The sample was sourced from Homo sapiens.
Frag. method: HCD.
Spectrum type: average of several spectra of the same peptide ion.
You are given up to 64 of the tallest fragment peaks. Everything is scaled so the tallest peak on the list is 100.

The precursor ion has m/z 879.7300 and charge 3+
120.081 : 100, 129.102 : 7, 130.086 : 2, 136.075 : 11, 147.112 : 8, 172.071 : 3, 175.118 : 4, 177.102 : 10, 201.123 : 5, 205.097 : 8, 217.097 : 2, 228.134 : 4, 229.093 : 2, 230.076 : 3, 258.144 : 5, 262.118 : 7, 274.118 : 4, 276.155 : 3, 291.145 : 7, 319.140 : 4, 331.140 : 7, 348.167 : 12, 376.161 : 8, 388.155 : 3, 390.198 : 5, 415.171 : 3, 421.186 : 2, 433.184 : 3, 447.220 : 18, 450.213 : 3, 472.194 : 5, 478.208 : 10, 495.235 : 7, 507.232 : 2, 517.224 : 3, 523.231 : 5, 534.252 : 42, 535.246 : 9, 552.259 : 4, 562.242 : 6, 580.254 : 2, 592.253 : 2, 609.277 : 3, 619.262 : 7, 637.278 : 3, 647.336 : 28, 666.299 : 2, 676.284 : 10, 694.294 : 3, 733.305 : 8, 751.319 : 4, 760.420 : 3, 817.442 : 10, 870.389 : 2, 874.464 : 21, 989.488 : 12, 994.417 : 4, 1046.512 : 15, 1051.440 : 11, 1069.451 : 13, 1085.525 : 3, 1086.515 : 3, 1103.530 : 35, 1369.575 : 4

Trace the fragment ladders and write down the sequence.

Charge 3+ and m/z 879.7300 put the neutral mass of the precursor at 2636.168 Da.

Here is the y series, read from the C-terminus and starting from water plus a proton (19.018):
y1 147.112: +128.094 = K
y2 276.155: +129.043 = E
y3 390.198: +114.043 = N
y4 447.220: +57.022 = G
y5 534.252: +87.032 = S
y6 647.336: +113.084 = L/I
y7 760.420: +113.084 = L/I
y8 817.442: +57.022 = G
y9 874.464: +57.022 = G
y10 989.488: +115.024 = D
y11 1046.512: +57.024 = G
y12 1103.530: +57.018 = G
Delta mass, final y ion to intact peptide (MH+): 1533.65 = a gap (residues unknown)

b ions read from the N-terminal end; the starting point is a proton (1.007):
b2 205.097: +204.090 = a gap that could be F + G
b3 262.118: +57.021 = G
b4 319.140: +57.022 = G
b5 376.161: +57.021 = G
b6 523.231: +147.070 = F
b7 580.254: +57.023 = G
b8 637.278: +57.024 = G
b9 694.294: +57.016 = G
b10 751.319: +57.025 = G
b(n) 1069.451: +318.132 = a gap (residues unknown)

Across the two ladders, b 1069.451 to the complement of y 1103.530: 465.20 = a gap (residues unknown)

Combined: <204.090>GGGFGGGG<318.132><465.20>GGDGGLLSGNEK. These steps give only the mass of each gap. L is written for L/I.

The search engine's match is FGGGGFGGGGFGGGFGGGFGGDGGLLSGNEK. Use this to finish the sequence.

The gap of 204.090 is FG, calculated 204.090.
The gap of 318.132 is FGGG, calculated 318.133.
The gap of 465.20 is FGGGF, calculated 465.201.
Total: 2636.168 Da calculated, 2636.168 Da from the precursor.

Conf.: 0.99
What each peak is:
immonium F 120.081
y5 534.252
y12 1103.530
y6 647.336
y9 874.464
y4 447.220
y11 1046.512
b14 1069.451
y10 989.488
a5 348.167
b14-H2O 1051.440
b9-H2O 676.284
y8 817.442
a2 177.102
y5 M+1 535.246
b2 205.097
y1 147.112
b10-H2O 733.305
b5 376.161
a6 495.235
a4 291.145
b8-H2O 619.262
b3 262.118
y1-H2O 129.102
b7-H2O 562.242
internal LS 201.123
y3 390.198
b6 523.231
y2-H2O 258.144
internal GGL 228.134
b13-H2O 994.417
b4 319.140
b18-H2O 1369.575
a7 552.259
b10 751.319
internal GGD 230.076
internal GN 172.071
b8 637.278
y7 760.420
y12-H2O 1085.525
y12-NH3 1086.515
b9 694.294
y2 276.155
y5-NH3 517.224
a8 609.277
internal GGGG 229.093
a9 666.299
y1-NH3 130.086
b7 580.254